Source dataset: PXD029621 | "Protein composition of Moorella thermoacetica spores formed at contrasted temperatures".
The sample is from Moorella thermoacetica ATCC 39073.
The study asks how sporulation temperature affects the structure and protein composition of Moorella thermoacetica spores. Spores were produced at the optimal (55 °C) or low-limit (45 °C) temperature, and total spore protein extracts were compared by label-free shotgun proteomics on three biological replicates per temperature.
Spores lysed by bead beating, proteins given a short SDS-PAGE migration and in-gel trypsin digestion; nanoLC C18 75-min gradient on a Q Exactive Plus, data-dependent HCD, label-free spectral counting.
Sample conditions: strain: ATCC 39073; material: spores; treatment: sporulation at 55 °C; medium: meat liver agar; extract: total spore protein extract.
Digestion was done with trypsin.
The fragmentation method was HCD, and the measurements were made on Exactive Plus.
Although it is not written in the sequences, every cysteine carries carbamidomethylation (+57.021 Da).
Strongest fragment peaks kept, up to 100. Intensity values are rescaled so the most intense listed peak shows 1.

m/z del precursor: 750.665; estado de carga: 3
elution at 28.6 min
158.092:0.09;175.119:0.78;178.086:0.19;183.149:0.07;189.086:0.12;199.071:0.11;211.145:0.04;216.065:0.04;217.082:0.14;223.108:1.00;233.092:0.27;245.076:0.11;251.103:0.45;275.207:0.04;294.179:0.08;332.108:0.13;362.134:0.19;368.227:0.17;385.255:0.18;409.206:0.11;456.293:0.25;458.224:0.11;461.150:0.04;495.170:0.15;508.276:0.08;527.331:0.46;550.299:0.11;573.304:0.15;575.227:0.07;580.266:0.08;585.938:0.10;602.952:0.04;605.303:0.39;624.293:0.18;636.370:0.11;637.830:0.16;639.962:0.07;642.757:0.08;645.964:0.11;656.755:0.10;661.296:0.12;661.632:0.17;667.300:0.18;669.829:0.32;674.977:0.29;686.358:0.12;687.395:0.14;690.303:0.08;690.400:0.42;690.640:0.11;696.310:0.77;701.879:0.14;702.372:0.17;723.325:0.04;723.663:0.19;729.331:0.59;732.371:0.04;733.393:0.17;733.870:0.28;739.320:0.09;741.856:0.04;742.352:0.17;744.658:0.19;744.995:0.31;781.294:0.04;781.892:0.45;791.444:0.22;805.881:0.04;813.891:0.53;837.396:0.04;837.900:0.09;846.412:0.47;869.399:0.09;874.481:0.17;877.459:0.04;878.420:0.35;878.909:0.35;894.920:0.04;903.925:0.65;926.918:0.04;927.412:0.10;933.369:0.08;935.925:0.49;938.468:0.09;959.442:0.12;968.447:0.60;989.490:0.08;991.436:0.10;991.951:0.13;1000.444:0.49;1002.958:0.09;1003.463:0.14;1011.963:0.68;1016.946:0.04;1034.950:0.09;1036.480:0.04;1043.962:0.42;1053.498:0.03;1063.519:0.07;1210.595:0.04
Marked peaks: 175.119 -> y1 +R, 385.255 -> y3 +PL, 456.293 -> y4 +A, 527.331 -> y5 +A, 690.400 -> y6 +Y, 791.444 -> y7 +T, 938.468 -> y8 +M(ox), 1053.498 -> y9 +D, 605.303 -> y10^2 +R, 669.829 -> y11^2 +E, 733.870 -> y12^2 +K, 813.891 -> y13^2 +C, 878.420 -> y14^2 +E, 935.925 -> y15^2 +D, 1000.444 -> y16^2 +E, 667.300 -> y16^3, 1043.962 -> y17^2 +S, 696.310 -> y17^3, 251.103 -> b2 +YS, 495.170 -> b4 +ED, 656.755 -> b10^2, 933.369 -> b15^2, 158.092 -> y1-17, 368.227 -> y3-17, 874.481 -> y8-64, 1036.480 -> y9-17, 573.304 -> y10-64^2, 637.830 -> y11-64^2, 701.879 -> y12-64^2, 781.892 -> y13-64^2, 846.412 -> y14-64^2, 869.399 -> y14-18^2, 903.925 -> y15-64^2, 926.918 -> y15-18^2, 927.412 -> y15-17^2, 968.447 -> y16-64^2, 991.436 -> y16-18^2, 1011.963 -> y17-64^2, 1034.950 -> y17-18^2, 233.092 -> b2-18, 362.134 -> b3-18, 223.108 -> a2, 729.331 -> precursor-64^3, 744.658 -> precursor-18^3, 744.995 -> precursor-17^3, 183.149 -> int(PL-28), 189.086 -> int(SE-28), 199.071 -> int(SE-18), 211.145 -> int(PL), 217.082 -> int(SE), 245.076 -> int(ED), 332.108 -> int(SED), 461.150 -> int(SEDE)
First choice: YSEDECKERDM(ox)TYAAPLR (very high)
Theoretical neutral mass: 2248.9729 Da
Matched intensity: 75%
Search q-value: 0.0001